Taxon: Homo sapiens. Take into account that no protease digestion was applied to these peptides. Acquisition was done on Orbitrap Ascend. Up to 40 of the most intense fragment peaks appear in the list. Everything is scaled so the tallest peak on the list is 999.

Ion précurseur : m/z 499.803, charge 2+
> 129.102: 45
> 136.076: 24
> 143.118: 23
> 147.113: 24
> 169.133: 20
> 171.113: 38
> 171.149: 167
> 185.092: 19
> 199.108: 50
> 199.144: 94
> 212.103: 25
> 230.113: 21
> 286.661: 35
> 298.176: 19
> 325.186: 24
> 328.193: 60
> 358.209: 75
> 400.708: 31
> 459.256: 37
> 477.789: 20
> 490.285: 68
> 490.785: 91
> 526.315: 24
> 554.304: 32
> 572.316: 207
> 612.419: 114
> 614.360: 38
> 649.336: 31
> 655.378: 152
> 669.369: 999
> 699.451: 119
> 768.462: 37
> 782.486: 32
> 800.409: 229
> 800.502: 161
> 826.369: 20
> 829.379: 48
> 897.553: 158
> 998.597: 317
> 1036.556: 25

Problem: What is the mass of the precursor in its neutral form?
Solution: Taking the proton mass 1.00728 off the m/z and then multiplying by 2 gives 997.591 Da.

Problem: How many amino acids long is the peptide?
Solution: 9 residues long.

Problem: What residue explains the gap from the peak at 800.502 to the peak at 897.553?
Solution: The interval measures 97.051 and matches proline (P), residue mass 97.053.

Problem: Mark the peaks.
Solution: y1-H2O at 129.102 | y1 at 147.113 | a2 at 171.113 | b2 at 199.108 | y5 at 612.419 | y6 at 699.451 | y7-H2O at 782.486 | y7 at 800.502 | y8 at 897.553 | p at 998.597

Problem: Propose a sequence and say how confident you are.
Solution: TPTSPIRVK
Match confidence: 99%
Not ruled out: none in contention

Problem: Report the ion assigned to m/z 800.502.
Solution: The signal at m/z 800.502 is annotated y7: the last 7 residues (TSPIRVK), charge 1+.

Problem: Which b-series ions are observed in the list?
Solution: b2.